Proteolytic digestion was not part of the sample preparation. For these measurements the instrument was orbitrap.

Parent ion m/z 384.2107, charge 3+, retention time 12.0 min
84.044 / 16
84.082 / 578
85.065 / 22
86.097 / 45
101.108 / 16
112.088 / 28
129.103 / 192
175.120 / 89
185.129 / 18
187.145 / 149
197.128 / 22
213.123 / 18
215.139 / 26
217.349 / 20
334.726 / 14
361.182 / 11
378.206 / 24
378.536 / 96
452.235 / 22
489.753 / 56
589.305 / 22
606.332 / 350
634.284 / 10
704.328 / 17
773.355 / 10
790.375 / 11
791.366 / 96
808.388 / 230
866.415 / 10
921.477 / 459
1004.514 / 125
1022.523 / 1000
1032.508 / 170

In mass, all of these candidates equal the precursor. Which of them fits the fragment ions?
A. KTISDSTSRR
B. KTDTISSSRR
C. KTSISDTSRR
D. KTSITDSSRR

A, KTISDSTSRR.

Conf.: confident
Interpreted peaks:
| m/z | ion |
|---|---|
| 84.082 | imm. K-NH3 |
| 86.097 | imm. L/I |
| 101.108 | a(1) |
| 112.088 | imm. R-NH3 |
| 175.120 | y(1) |
| 187.145 | internal-TI-CO |
| 197.128 | internal-TI-H2O |
| 213.123 | b(2)-NH3 |
| 215.139 | internal-TI |
| 361.182 | y(6)²⁺ |
| 378.206 | precursor-H2O³⁺ |
| 378.536 | precursor-NH3³⁺ |
| 452.235 | y(8)-H2O²⁺ |
| 589.305 | y(5)-NH3 |
| 606.332 | y(5) |
| 704.328 | y(6)-NH3 |
| 790.375 | y(7)-H2O |
| 791.366 | y(7)-NH3 |
| 808.388 | y(7) |
| 921.477 | y(8) |
| 1004.514 | y(9)-H2O |
| 1022.523 | y(9) |